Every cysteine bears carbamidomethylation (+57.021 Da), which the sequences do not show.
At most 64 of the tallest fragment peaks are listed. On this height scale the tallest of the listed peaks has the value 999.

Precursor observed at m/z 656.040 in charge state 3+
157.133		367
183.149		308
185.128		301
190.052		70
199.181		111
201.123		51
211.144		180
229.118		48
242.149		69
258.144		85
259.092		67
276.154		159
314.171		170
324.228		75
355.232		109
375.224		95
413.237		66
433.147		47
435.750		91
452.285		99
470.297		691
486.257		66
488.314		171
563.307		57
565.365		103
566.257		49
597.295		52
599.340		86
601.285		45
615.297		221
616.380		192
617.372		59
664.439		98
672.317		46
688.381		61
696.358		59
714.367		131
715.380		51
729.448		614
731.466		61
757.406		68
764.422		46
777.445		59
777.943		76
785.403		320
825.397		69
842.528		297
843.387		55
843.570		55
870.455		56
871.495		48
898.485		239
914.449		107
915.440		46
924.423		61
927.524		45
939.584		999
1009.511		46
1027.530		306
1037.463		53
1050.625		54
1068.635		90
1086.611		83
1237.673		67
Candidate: LAEVKDELEPLLQLVEK (confidence 0.99)
Mods: none; Chemical formula: C89H152N20O29; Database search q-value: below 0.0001; Order taken from the database: L1-A2, K5-E7, L12-Q13, E16-K17
Fragment assignments: 157.133 [a2]; 183.149 [PL-CO internal]; 185.128 [b2]; 201.123 [EV-CO internal]; 211.144 [PL internal]; 229.118 [EV internal]; 242.149 [LQ internal]; 258.144 [y2-H2O]; 276.154 [y2]; 314.171 [b3]; 324.228 [PLL internal]; 355.232 [LLQ internal]; 375.224 [y3]; 413.237 [b4]; 452.285 [PLLQ internal]; 470.297 [y8++]; 486.257 [KDEL internal]; 488.314 [y4]; 599.340 [y5-NH3]; 664.439 [PLLQLV internal]; 729.448 [y6]; 757.406 [a7]; 777.445 [y13++]; 777.943 [y13++ isotope]; 785.403 [b7]; 842.528 [y7]; 898.485 [b8]; 939.584 [y8]; 1009.511 [b9-H2O]; 1027.530 [b9]; 1050.625 [y9-H2O]; 1068.635 [y9]; 1237.673 [b11]

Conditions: The sample originates from Cricetulus griseus. The study asks how lowering culture temperature changes the proteome of a monoclonal antibody-producing CHO-K1 cell line. Shake-flask cultures were grown at 37 °C, and after 48 h some flasks were shifted to 31 °C while the others stayed at 37 °C. Cells were sampled for label-free LC-MS/MS proteomics. Recorded for this sample: strain: CHO-K1 (monoclonal antibody producing); material: cells; medium: SFM-II; treatment: temperature shift to 31 °C. Protease for the digest: trypsin. Fragmentation was carried out by HCD, with Orbitrap Eclipse as the instrument.